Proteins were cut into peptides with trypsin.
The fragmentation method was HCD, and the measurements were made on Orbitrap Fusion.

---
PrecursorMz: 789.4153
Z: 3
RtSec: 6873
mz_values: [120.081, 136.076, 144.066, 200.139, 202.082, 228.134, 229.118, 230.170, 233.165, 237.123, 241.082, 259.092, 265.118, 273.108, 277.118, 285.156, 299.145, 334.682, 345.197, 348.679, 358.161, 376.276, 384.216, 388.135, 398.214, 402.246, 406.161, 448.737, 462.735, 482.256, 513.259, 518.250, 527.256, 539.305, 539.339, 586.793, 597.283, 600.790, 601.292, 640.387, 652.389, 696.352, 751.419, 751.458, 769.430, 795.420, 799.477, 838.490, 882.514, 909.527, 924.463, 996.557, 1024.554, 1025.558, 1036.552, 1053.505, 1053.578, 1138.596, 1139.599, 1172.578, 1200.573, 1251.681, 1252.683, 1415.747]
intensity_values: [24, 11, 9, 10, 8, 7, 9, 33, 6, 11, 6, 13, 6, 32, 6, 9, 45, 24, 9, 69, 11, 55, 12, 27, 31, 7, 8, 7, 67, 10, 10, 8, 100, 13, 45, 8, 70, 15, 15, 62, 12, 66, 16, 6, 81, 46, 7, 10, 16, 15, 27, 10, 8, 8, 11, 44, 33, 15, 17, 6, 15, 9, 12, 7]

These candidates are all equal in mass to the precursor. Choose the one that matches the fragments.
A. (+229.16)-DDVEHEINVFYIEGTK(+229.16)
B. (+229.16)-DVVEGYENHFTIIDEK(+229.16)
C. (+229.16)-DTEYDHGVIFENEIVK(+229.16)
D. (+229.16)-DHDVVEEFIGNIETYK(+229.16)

Selected: D, (+229.16)-DHDVVEEFIGNIETYK(+229.16). How many b and y ions match? 2 for A, 2 for B, 2 for C and 21 for D.

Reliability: 0.99
Peak labels: 376.276 = y1, 539.339 = y2, 640.387 = y3, 769.430 = y4, 882.514 = y5, 996.557 = y6, 1053.578 = y7, 345.197 = b1, 482.256 = b2, 597.283 = b3, 299.145 = b3^2+, 696.352 = b4, 348.679 = b4^2+, 795.420 = b5, 398.214 = b5^2+, 924.463 = b6, 462.735 = b6^2+, 1053.505 = b7, 527.256 = b7^2+, 1200.573 = b8, 600.790 = b8^2+, 751.419 = y4-H2O, 1036.552 = y7-NH3, 518.250 = b7-H2O^2+, 1172.578 = a8, 200.139 = int(NI-CO), 228.134 = int(NI), 229.118 = int(VE), 237.123 = int(TY-CO), 241.082 = int(EE-H2O), 259.092 = int(EE), 265.118 = int(TY), 277.118 = int(EF), 285.156 = int(IGN), 358.161 = int(VEE), 406.161 = int(EEF), 120.081 = Imm-F, 136.076 = Imm-Y, 230.170 = intact tag, 601.292 = b8^2+ 13C